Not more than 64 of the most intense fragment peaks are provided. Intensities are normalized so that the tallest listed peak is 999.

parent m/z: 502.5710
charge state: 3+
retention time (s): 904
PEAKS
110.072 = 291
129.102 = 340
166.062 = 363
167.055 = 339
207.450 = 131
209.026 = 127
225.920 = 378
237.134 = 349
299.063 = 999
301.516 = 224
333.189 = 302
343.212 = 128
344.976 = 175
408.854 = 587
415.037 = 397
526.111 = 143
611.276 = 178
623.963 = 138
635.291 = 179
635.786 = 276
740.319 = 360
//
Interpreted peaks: H immonium = 110.072, b2 = 237.134, y3 = 333.189, y5 = 611.276, y11²⁺ = 635.291, y6 = 740.319
Possible sequences:
#1 VHSQEGKEYDASR (highly likely, 90%)
Share of listed intensity explained: 26%; Backbone bonds with an ion: 4 of 12; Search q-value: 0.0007; Source protein: SDR family oxidoreductase (OGH68_25935, A0ABY6IEG0); Species: Streptomyces peucetius; Precursor neutral mass: 1504.691 Da; Order not shown by the fragments: V1-H2, S3-K7, Y9-D10, A11-R13

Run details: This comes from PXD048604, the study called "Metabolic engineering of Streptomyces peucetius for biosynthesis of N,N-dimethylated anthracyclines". The sample derives from Streptomyces peucetius subsp. caesius. Proteolysis: trypsin. Measured on Q Exactive HF (HCD).